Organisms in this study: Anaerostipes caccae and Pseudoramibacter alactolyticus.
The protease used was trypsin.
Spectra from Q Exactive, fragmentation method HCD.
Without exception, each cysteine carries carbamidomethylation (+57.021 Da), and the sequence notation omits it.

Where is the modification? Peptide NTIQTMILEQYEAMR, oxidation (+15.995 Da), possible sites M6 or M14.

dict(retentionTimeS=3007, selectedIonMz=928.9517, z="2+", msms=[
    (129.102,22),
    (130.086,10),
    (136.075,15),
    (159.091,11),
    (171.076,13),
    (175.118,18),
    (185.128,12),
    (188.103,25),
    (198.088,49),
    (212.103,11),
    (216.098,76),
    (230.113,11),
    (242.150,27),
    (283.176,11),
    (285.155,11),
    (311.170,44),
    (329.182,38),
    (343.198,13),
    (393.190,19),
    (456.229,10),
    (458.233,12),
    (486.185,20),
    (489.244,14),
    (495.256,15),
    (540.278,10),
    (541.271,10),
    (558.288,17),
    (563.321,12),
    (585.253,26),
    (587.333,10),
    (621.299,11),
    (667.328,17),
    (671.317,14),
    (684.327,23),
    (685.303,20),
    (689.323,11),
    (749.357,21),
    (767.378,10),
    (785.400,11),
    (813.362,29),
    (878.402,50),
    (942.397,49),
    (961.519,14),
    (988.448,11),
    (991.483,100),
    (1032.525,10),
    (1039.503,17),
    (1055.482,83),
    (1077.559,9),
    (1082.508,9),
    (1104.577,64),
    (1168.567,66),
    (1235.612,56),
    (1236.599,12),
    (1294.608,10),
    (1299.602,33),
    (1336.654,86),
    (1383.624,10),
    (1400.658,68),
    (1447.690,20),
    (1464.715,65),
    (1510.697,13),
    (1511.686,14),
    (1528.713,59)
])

The peptide is NTIQTMILEQYEAM[Oxidation]R; the site is M14. Judged by y8 at 1055.482, y9 at 1168.567 and b12 at 1464.715, the fit is to M14 and not to M6.

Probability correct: 0.99
Peak identities:
ion	m/z
y8-CH4SO	991.483
y11-CH4SO	1336.654
y8	1055.482
b2	216.098
y11	1400.658
y9	1168.567
b12	1464.715
y12	1528.713
y10-CH4SO	1235.612
y7-CH4SO	878.402
b2-H2O	198.088
y7	942.397
b3-H2O	311.170
b3	329.182
y10	1299.602
y6	813.362
int IQ	242.150
a2	188.103
y6-CH4SO	749.357
b12-NH3	1447.690
y5	685.303
y3	393.190
y1	175.118
b5	558.288
Imm-Y	136.075
y12-NH3	1511.686
b6-H2O	671.317
int TIQ	343.198
y12-H2O	1510.697
y4-CH4SO	458.233
int QT-H2O	212.103
y5-CH4SO	621.299
b6	689.323
int QT	230.113
b5-H2O	540.278
b5-NH3	541.271
y11-NH3	1383.624